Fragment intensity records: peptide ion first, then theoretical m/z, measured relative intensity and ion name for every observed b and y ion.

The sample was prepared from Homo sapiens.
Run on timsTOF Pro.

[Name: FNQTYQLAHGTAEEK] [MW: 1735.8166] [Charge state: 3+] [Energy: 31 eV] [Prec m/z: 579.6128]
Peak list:
262.119(0.24) "b2"
276.155(0.25) "y2"
386.185(0.27) "y7^2"
390.177(0.78) "b3"
405.198(0.22) "y3"
421.704(0.41) "y8^2"
476.235(0.31) "y4"
478.246(0.40) "y9^2"
491.225(0.13) "b4"
542.275(0.71) "y10^2"
577.283(0.27) "y5"
623.807(0.53) "y11^2"
634.304(1.00) "y6"
654.288(0.16) "b5"
674.331(0.41) "y12^2"
731.341(0.34) "b13^2"
738.360(0.49) "y13^2"
771.363(0.62) "y7"
795.381(0.13) "y14^2"
842.400(0.53) "y8"
955.484(0.48) "y9"
966.468(0.07) "b8"
1083.543(0.21) "y10"
1103.527(0.06) "b9"
1246.606(0.25) "y11"
END

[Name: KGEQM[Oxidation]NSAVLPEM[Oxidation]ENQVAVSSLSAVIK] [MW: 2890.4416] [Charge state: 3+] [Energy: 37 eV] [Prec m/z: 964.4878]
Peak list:
359.265(0.45) "y3"
396.171(0.61) "b7^2"
430.302(0.37) "y4"
431.690(0.47) "b8^2"
481.224(0.43) "b9^2"
517.334(0.39) "y5"
537.766(0.37) "b10^2"
590.260(0.54) "b5"
601.361(0.17) "y12^2"
630.419(0.31) "y6"
650.814(0.49) "b12^2"
658.383(0.45) "y13^2"
717.451(0.22) "y7"
788.853(0.17) "b14^2"
791.335(0.37) "b7"
804.483(1.00) "y8"
862.372(0.08) "b8"
903.551(0.43) "y9"
909.469(0.58) "y17^2"
909.904(0.46) "b16^2"
959.438(0.36) "b17^2"
961.441(0.14) "b9"
966.011(0.39) "y18^2"
974.588(0.56) "y10"
994.956(0.40) "b18^2"
1044.490(0.44) "b19^2"
1073.656(0.28) "y11"
1074.525(0.31) "b10"
1088.006(0.27) "b20^2"
1201.715(0.20) "y12"
1289.149(0.41) "y24^2"
1373.175(0.07) "b26^2"
END

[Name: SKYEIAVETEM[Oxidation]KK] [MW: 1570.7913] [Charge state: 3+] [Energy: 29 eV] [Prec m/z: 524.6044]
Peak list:
216.134(0.39) "b2"
275.208(0.31) "y2"
326.670(0.16) "y5^2"
346.684(0.30) "b6^2"
379.198(0.49) "b3"
391.192(0.36) "y6^2"
422.243(0.30) "y3"
440.726(0.39) "y7^2"
476.244(0.18) "y8^2"
508.240(0.68) "b4"
511.264(0.17) "b9^2"
532.786(0.44) "y9^2"
551.286(0.63) "y4"
597.308(0.52) "y10^2"
621.324(0.29) "b5"
649.303(0.16) "b11^2"
652.333(0.91) "y5"
678.839(0.14) "y11^2"
692.361(0.73) "b6"
742.887(0.33) "y12^2"
781.376(1.00) "y6"
791.430(0.33) "b7"
880.444(0.61) "y7"
920.472(0.26) "b8"
951.482(0.14) "y8"
1064.566(0.11) "y9"
END

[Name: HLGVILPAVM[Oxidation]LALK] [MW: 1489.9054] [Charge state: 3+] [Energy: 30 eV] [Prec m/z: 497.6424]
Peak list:
251.150(0.50) "b2"
308.172(0.90) "b3"
381.233(0.27) "y7^2"
407.240(1.00) "b4"
429.760(0.53) "y8^2"
444.318(0.50) "y4"
520.324(0.82) "b5"
591.353(0.42) "y5"
633.408(0.74) "b6"
690.422(0.24) "y6"
730.461(0.24) "b7"
761.459(0.18) "y7"
801.498(0.29) "b8"
858.512(0.71) "y8"
END

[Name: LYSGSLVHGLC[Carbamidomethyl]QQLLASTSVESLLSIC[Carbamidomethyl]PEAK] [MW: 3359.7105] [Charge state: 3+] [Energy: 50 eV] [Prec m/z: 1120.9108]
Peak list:
444.245(0.49) "y4"
604.276(0.91) "y5"
717.360(0.14) "y6"
778.898(0.36) "b14^2"
804.392(0.92) "y7"
857.452(0.55) "b8"
917.476(1.00) "y8"
1027.557(0.32) "b10"
1117.592(0.18) "y10"
1533.783(0.27) "y14"
END

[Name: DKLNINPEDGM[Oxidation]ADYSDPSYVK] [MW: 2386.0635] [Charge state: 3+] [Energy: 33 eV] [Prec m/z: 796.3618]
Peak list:
246.181(0.58) "y2"
357.213(0.53) "b3"
409.245(0.46) "y3"
471.256(0.62) "b4"
496.277(0.36) "y4"
520.256(0.36) "b9^2"
548.767(0.43) "b10^2"
584.340(0.73) "b5"
593.329(0.66) "y5"
622.285(0.20) "b11^2"
646.279(0.52) "y11^2"
657.803(0.08) "b12^2"
674.790(0.28) "y12^2"
698.383(1.00) "b6"
708.356(0.45) "y6"
715.317(0.37) "b13^2"
732.303(0.36) "y13^2"
795.388(0.79) "y7"
795.436(0.18) "b7"
796.849(0.82) "b14^2"
840.365(0.59) "b15^2"
845.351(0.72) "y15^2"
897.878(0.24) "b16^2"
902.373(0.33) "y16^2"
924.479(0.16) "b8"
958.452(0.61) "y8"
989.920(0.62) "b18^2"
1039.505(0.07) "b9"
1073.479(0.76) "y9"
1096.527(0.32) "b10"
1144.516(0.43) "y10"
1429.626(0.27) "b13"
1463.599(0.36) "y13"
END